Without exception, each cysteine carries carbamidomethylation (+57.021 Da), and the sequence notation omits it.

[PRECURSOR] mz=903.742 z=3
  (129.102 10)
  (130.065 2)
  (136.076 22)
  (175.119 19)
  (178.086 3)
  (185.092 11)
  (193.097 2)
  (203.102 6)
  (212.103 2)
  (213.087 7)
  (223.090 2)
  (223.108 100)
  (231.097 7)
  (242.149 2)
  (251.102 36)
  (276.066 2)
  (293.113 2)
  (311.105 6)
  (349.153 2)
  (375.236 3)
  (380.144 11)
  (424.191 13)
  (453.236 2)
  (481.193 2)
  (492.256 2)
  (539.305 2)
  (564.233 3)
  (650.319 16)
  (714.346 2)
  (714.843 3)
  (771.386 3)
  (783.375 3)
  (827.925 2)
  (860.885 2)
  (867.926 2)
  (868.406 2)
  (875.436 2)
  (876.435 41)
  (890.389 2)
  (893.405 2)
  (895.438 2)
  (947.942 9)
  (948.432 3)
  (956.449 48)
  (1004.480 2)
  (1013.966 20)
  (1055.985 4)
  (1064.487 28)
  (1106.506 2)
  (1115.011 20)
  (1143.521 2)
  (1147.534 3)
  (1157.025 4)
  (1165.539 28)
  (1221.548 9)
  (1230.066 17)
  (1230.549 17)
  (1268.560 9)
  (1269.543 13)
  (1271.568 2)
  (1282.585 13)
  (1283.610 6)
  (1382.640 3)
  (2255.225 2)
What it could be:
  SYETTTDCPNLQPYFSRCNSIR	confident
PTMs: only the fixed ones
Chemical formula: C114H173N33O40S2
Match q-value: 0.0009
Species: Homo sapiens
Peak labels: Y immonium 136.076; y1+ 175.119; internal TT-H2O 185.092; internal TT 203.102; internal PN 212.103; internal ET-H2O 213.087; a2+ 223.108; internal ET 231.097; internal LQ 242.149; b2+ 251.102; internal DC 276.066; internal YE 293.113; y3+ 375.236; b3+ 380.144; b4+ 481.193; b5-H2O+ 564.233; y10++ 650.319; y11++ 714.346; y11++ isotope 714.843; y14-NH3++ 867.926; y14++ 876.435; y15-NH3++ 947.942; y15++ 956.449; y16++ 1013.966; y17-NH3++ 1055.985; y17++ 1064.487; y18-NH3++ 1106.506; y18++ 1115.011; y19-NH3++ 1157.025; y19++ 1165.539; y20-NH3++ 1221.548; y20++ 1230.066; y10-NH3+ 1282.585

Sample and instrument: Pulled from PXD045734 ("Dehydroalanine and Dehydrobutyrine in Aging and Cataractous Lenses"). Sample origin: Homo sapiens. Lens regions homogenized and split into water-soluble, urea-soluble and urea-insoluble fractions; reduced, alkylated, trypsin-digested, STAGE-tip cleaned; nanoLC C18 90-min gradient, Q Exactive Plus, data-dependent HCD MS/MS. Recorded for this sample: material: lens fiber cells; extract: urea-insoluble fraction; lens region: outer nucleus. Proteins were proteolysed with trypsin. Fragmentation = HCD.